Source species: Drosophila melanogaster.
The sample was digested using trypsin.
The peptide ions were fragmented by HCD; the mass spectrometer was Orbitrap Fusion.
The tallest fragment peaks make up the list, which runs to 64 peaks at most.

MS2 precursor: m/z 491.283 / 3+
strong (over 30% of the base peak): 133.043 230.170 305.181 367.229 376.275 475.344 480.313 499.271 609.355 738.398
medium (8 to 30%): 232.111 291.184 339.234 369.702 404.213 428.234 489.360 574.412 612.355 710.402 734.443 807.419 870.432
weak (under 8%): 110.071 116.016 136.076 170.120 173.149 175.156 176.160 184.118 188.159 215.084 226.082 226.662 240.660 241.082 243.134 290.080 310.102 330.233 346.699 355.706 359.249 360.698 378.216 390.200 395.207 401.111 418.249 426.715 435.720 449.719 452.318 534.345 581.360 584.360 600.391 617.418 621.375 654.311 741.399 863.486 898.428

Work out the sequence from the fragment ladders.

The precursor at m/z 491.283, charge 3+, has a neutral mass of 1470.827 Da.

The y ions, taken from the C-terminus, build up from water plus a proton (19.018):
y1 376.275: +357.257 = K(+229.16)
y2 475.344: +99.069 = V
y3 574.412: +99.068 = V
y4 734.443: +160.031 = C(+57.02)
y5 863.486: +129.043 = E
From the final y ion to the whole peptide (MH+): 608.35 = an unassigned stretch

Stepping through the b ions from the N-terminus, beginning from a proton (1.007):
b1 367.229: +366.222 = H with the terminal +229.16
b2 480.313: +113.084 = L/I
b3 609.355: +129.042 = E
b4 738.398: +129.043 = E
b5 898.428: +160.030 = C(+57.02)
From the last b ion to the whole peptide (MH+ - H2O): 555.40 = an unassigned stretch

Answer: the peptide is [TMT6plex]-HIEEC[Carbamidomethyl]VVK[TMT6plex], with calculated mass 1470.827 Da. The masses do not tell L from I, so that choice is not read from the ladders.

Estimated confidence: 0.99
Interpreted peaks: Imm-H = 110.071, Imm-C(cam) = 133.043, b1^2 = 184.118, intact tag = 230.170, b2^2 = 240.660, int IE = 243.134, int EC[Carbamidomethyl] = 290.080, b3^2 = 305.181, a1 = 339.234, y1-NH3 = 359.249, b4-H2O^2 = 360.698, b1 = 367.229, b4^2 = 369.702, y1 = 376.275, b5^2 = 449.719, a2 = 452.318, y2 = 475.344, b2 = 480.313, y3 = 574.412, a3 = 581.360, b3 = 609.355, a4 = 710.402, y4 = 734.443, b4 = 738.398, y5 = 863.486, a5 = 870.432, b5 = 898.428